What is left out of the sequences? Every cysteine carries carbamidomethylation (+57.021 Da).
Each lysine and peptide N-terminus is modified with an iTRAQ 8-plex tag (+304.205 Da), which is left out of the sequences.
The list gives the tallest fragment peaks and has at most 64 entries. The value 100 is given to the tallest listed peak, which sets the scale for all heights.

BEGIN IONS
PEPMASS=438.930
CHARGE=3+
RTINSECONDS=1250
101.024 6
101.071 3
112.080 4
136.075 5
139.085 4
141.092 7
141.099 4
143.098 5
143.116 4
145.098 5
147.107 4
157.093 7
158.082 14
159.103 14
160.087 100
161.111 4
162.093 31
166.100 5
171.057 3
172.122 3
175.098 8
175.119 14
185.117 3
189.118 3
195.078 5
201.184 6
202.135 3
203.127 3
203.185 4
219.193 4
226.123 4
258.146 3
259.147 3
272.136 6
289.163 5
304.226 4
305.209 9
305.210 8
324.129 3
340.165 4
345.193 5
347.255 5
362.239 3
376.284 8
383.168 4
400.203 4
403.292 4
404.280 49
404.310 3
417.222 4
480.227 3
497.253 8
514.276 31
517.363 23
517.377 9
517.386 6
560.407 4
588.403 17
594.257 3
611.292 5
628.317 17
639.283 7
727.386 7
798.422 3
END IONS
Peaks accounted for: 101.071 = imm(Q); 175.119 = y1; 272.136 = y2-NH3; 289.163 = y2; 340.165 = internal NPQ; 376.284 = a1; 404.280 = b1; 417.222 = y3; 497.253 = y4-NH3; 514.276 = y4; 517.363 = b2; 560.407 = a3; 588.403 = b3; 611.292 = y5-NH3; 628.317 = y5; 727.386 = y6; 798.422 = y7
Candidates:
1) VLAVNPQNR	near certain
Molecular formula: C50[13C]7H99N18[15N]O16; Calculated mass: 1313.7722 Da; Intensity explained: 37%; Backbone bonds with an ion: 8 of 8; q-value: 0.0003; From protein: Peptidyl-prolyl cis-trans isomerase FKBP5 (Fkbp5, Q64378); Position in protein: 377-385; Order taken from the database: none

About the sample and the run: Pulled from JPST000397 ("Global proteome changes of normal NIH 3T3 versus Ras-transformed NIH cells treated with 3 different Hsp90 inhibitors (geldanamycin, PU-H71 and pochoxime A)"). Organism of origin: Mus musculus. Sample details: material: cultured fibroblast cells; time: 24 h treatment; medium: DMEM with 10% fetal bovine serum; mixed in run: normal NIH-3T3 and Ras-transformed NIH-3T3 cells treated with vehicle (DMSO), geldanamycin, PU-H71 or pochoxime A. Enzyme used for proteolysis: trypsin. The instrument was TripleTOF 5600.